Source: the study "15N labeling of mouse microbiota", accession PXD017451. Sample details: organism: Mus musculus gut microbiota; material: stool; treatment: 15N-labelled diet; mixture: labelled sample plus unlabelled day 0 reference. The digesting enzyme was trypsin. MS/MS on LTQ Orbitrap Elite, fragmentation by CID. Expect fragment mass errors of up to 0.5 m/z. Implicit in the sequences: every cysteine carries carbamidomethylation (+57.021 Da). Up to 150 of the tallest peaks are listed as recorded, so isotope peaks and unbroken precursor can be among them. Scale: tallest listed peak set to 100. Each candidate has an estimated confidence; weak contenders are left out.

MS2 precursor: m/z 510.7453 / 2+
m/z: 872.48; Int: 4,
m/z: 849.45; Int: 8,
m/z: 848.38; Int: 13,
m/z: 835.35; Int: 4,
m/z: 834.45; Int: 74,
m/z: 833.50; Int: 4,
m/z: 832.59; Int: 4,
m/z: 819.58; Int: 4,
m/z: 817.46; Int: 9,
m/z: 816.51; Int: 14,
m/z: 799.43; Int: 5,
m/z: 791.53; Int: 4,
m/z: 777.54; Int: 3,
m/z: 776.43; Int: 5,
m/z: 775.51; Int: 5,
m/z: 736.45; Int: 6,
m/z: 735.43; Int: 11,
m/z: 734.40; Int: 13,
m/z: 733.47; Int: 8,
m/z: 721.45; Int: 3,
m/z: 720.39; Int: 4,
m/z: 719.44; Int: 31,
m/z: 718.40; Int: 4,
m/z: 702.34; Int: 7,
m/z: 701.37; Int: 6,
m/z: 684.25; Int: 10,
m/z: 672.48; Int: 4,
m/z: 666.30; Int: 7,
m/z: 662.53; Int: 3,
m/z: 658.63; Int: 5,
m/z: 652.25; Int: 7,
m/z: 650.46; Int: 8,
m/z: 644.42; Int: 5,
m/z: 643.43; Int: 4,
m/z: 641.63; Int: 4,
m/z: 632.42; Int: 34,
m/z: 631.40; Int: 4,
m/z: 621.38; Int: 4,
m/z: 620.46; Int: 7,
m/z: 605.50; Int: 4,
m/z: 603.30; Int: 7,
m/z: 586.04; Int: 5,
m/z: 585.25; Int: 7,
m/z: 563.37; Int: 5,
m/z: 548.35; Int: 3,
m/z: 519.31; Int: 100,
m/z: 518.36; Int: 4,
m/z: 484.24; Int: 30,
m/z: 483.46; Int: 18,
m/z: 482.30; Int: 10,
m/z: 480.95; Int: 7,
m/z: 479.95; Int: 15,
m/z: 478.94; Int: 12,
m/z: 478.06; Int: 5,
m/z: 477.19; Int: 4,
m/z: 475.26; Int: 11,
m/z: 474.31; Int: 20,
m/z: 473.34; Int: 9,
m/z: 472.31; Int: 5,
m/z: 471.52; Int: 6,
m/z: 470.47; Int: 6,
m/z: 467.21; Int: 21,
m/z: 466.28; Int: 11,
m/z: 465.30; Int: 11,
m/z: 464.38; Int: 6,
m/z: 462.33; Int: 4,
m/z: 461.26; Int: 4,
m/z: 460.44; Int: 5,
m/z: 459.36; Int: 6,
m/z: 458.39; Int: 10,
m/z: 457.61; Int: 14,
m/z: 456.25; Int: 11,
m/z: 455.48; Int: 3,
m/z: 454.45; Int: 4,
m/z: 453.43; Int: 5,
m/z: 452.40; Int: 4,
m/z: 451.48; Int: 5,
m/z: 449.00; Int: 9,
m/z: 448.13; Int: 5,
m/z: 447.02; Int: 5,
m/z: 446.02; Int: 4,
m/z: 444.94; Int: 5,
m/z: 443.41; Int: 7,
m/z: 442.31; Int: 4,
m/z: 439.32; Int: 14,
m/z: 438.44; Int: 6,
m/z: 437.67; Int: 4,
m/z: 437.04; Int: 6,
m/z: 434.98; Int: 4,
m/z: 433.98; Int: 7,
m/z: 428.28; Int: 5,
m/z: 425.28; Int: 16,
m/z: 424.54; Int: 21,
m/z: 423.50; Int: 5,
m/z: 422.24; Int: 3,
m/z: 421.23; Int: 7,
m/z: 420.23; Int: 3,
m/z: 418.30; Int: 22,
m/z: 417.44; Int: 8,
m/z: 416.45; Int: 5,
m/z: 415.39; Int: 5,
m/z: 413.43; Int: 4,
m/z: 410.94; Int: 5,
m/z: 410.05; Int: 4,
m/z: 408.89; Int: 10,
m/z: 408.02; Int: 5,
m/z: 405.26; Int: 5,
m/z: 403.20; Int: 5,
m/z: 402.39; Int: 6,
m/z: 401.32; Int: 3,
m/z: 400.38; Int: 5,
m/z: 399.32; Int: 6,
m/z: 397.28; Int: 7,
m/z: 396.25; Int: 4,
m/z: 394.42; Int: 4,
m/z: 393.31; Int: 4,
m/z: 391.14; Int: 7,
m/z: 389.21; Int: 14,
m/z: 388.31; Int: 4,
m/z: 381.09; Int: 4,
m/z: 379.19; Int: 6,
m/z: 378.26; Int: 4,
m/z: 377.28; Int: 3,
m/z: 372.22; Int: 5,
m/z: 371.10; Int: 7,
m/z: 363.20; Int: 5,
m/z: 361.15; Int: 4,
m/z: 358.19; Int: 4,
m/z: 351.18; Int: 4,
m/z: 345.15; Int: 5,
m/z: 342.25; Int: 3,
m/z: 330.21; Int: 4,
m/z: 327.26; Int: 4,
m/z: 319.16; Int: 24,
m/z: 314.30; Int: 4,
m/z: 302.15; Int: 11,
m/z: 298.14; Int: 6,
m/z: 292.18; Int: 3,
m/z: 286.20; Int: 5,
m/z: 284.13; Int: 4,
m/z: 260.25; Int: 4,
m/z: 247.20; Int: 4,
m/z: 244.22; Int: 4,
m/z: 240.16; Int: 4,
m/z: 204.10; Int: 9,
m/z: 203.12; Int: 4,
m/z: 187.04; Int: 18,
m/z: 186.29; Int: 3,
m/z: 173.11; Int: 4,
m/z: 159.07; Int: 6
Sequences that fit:
1) GEDSITVDGK - confident
Elemental formula: C41H69N11O19
Monoisotopic mass: 1019.4771 Da
Precursor error: -1.0 ppm
Observed mass: 1019.476 Da
Cleavage: one end was not made by the enzyme
Annotation: b2+ = 187.04 | y2+ = 204.10 | b3-H2O+ = 284.13 | b3+ = 302.15 | y3+ = 319.16 | a4+ = 361.15 | b4+ = 389.21 | y4+ = 418.30 | a5+ = 474.31 | y9++ = 482.30 | b5-H2O+ = 484.24 | y5+ = 519.31 | b6-H2O+ = 585.25 | b6+ = 603.30 | y6+ = 632.42 | y7+ = 719.44 | y7+ iso1 = 720.39 | b8-H2O+ = 799.43 | y8+ = 834.45 | y8+ iso1 = 835.35